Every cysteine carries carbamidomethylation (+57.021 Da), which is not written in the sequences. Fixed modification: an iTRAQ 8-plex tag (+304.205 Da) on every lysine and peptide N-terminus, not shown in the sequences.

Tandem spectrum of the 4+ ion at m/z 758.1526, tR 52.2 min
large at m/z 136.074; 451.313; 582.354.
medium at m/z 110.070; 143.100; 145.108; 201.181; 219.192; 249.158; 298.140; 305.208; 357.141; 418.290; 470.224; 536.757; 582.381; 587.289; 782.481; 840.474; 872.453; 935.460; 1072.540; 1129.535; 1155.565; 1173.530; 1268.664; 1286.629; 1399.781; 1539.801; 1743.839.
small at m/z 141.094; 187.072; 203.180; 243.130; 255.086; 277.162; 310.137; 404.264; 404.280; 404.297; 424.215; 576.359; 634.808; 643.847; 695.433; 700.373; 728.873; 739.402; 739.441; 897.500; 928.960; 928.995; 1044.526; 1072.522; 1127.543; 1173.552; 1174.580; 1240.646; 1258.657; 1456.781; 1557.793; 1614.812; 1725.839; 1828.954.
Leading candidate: VEESGEHTILGTGELYLDSIMK, 99%
Mods: only the fixed ones
Calculated mass: 3028.5888 Da
Mass error: -2.5 ppm
Intensity explained: 59%
Cleavages seen: 16 of 21
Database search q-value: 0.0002
Residues the ladder does not order: E2-E6, Y16-L17
Peak identities: 451.313 y(1) +K; 582.354 y(2) +M; 695.433 y(3) +I; 782.481 y(4) +S; 897.500 y(5) +D; 404.280 b(1) +V; 935.460 b(6); 1072.522 b(7) +H; 536.757 b(7)^2; 1173.552 b(8) +T; 587.289 b(8)^2; 1286.629 b(9) +I; 700.373 b(10)^2 +L; 1456.781 b(11) +G; 728.873 b(11)^2; 1557.793 b(12) +T; 1614.812 b(13) +G; 1743.839 b(14) +E; 872.453 b(14)^2; 928.995 b(15)^2 +L; 1240.646 y(20)-NH3^2; 1155.565 b(8)-H2O; 1268.664 b(9)-H2O; 1539.801 b(12)-H2O; 1725.839 b(14)-H2O; 1044.526 a(7); 1258.657 a(9); 187.072 GE internal; 110.070 imm(H); 136.074 imm(Y)

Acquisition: Source organism: Arachis hypogaea. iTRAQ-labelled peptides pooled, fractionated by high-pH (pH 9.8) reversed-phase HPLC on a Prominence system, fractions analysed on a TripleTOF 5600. Recorded for this sample: run type: fraction series; material: shell; extract: high-pH reversed-phase peptide fraction; itraq channels: mixed treatment conditions. Cleaved with trypsin. Which instrument? TripleTOF 5600.